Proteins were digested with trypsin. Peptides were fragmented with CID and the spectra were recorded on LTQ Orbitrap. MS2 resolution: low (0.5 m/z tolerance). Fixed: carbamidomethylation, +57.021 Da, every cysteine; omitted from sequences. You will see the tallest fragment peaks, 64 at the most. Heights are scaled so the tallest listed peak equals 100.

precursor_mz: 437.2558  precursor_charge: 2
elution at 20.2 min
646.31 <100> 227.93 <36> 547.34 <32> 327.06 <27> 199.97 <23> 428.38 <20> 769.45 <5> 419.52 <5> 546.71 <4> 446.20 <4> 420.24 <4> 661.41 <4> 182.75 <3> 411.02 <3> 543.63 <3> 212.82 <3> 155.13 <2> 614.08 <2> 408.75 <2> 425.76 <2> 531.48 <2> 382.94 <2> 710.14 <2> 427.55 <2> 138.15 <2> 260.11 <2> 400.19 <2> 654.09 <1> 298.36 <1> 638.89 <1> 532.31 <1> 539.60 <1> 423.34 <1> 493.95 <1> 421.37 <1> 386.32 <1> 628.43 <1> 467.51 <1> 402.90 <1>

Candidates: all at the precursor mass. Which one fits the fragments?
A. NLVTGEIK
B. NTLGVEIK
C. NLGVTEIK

Result: A, NLVTGEIK.

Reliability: 0.99
Identified fragments: 199.97: a2, 227.93: b2, 327.06: b3, 411.02: b4-NH3, 428.38: parent-H2O 2+, 446.20: y4, 547.34: y5, 646.31: y6